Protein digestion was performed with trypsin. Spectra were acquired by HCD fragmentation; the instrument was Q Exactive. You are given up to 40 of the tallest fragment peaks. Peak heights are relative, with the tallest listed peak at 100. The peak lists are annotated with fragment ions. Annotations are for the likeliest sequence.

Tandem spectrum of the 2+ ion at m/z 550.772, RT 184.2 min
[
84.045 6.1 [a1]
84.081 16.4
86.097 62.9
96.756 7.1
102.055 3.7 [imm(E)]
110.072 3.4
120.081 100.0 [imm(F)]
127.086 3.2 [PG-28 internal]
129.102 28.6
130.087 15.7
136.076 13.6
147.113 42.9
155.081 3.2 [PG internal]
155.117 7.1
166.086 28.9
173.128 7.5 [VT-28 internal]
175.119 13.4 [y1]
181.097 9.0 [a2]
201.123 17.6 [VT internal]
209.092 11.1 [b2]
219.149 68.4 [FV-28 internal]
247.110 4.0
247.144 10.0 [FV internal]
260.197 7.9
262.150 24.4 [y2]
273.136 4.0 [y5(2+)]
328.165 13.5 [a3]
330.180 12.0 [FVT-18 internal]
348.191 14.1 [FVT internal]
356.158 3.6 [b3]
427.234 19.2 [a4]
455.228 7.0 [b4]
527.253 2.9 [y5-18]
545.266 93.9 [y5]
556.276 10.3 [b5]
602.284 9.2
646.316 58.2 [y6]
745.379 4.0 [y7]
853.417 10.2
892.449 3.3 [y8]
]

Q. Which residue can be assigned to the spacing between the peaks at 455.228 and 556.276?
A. That is a gap of 101.048, so it matches threonine (T) (residue mass 101.048).

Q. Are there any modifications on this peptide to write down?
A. Yes; cyclisation to pyroglutamate on the N-terminus.

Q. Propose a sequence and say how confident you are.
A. [-17.0265]-QPFVTPGESR - 0.99

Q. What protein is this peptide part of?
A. AB hydrolase-1 domain-containing protein (TRIADDRAFT_64295, B3S950, Trichoplax adhaerens), residues 202 to 211.

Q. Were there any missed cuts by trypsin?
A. It has none.